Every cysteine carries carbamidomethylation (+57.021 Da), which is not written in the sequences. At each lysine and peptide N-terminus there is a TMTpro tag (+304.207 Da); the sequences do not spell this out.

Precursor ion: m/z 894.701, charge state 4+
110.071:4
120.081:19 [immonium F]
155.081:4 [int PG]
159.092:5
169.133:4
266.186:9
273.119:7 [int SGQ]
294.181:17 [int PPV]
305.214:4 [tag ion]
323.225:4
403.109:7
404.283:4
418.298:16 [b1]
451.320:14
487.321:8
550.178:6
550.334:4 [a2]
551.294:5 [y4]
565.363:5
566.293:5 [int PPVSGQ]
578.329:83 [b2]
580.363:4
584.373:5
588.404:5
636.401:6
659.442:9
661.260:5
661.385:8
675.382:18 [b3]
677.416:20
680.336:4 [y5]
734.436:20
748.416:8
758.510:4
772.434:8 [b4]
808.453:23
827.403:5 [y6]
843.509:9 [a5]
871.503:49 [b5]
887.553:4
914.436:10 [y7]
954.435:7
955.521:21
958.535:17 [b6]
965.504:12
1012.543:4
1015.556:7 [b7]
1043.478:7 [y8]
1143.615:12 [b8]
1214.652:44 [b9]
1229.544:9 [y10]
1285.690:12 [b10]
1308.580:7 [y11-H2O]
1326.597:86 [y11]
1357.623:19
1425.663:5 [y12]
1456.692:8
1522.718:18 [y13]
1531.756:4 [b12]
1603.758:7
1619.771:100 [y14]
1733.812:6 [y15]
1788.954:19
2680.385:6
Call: LCPPVSGQAAMDIVVNPPVPGEESFEQFTR (secure)
Calculated mass: 3574.7761 Da
Cleavages seen: 22 of 29
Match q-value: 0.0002

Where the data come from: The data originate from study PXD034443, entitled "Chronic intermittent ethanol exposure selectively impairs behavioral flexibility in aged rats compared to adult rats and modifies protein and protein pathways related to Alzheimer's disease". Sample species: Rattus norvegicus. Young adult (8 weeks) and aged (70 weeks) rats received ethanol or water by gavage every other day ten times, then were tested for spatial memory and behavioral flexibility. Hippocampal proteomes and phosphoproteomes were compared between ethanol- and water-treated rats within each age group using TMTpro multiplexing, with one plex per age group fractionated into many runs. Experimental condition: material: hippocampus; time: aged (70 weeks old at start); tmt mix: ethanol gavage and water gavage rats; fraction: 24. Protease used: trypsin. Data were collected on Q Exactive HF.